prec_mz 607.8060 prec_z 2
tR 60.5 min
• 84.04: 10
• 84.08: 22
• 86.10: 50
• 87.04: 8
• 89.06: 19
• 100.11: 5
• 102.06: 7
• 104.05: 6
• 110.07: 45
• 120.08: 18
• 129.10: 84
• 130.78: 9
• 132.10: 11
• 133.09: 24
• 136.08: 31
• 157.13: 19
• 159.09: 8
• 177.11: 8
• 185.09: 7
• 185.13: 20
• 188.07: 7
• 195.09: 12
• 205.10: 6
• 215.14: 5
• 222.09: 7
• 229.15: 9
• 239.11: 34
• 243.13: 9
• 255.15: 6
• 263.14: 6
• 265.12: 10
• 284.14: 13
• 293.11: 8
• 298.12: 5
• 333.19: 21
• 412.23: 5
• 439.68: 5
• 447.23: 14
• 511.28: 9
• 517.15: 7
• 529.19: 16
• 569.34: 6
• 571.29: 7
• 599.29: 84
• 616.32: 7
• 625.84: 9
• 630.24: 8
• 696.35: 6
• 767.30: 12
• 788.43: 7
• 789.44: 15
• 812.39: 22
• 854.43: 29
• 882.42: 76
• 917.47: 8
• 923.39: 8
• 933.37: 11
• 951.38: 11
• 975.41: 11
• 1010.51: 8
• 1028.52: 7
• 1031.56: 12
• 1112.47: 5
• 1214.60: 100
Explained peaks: imm(E-H2O) 84.04, imm(K-NH3) 84.08, imm(E) 102.06, imm(W) 159.09, y_1 205.10, y_2 333.19, a_5 571.29, b_5 599.29, y_4 616.32, b_6 696.35, a_7 854.43, b_7 882.42, b_8 1010.51, prec 1214.60
Call: REQGQPWKW - 0.99
Monoisotopic mass: 1213.5992 Da | Precursor error: -1.5 ppm | Share of listed intensity explained: 36% | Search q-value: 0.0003 | Protein: C-type lectin domain family 2 member D (CLEC2D, Q9UHP7) | Protein positions: 137-145 | Species: Homo sapiens | Neutral mass: 1213.597 Da

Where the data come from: Sample origin: Homo sapiens. Experimental condition: material: lung tumor tissue; clinical group: non-small cell lung carcinoma; extract: MHC class I immunoprecipitation (W6/32), eluted peptides. A protease was not used on the sample before the peptides were measured. Analysis was carried out on orbitrap.